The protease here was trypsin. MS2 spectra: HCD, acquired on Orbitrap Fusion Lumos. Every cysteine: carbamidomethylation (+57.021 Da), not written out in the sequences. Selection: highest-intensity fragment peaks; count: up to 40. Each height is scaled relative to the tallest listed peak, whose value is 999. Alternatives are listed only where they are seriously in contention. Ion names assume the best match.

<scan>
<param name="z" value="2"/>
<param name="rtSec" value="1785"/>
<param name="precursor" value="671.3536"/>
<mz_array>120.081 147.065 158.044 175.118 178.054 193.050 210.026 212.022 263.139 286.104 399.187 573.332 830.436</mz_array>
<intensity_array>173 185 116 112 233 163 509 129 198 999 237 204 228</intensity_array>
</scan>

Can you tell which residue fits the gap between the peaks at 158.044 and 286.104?
The separation is 128.060, consistent with glutamine (Q) at residue mass 128.059.

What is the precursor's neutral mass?
M = (m/z − 1.00728) × 2 = 1340.693 Da.

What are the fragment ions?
[(175.118, "y1 +R"), (573.332, "y5"), (830.436, "y7 +QE"), (158.044, "b1 +[Formyl]-E"), (286.104, "b2 +Q"), (399.187, "b3 +L")]

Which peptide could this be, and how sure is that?
[Formyl]-EQLIQEGLLDR
Confidence: 90%

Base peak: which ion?
The ion b2 gives the peak at m/z 286.104; it corresponds to the first 2 residues (EQ), charge 1+.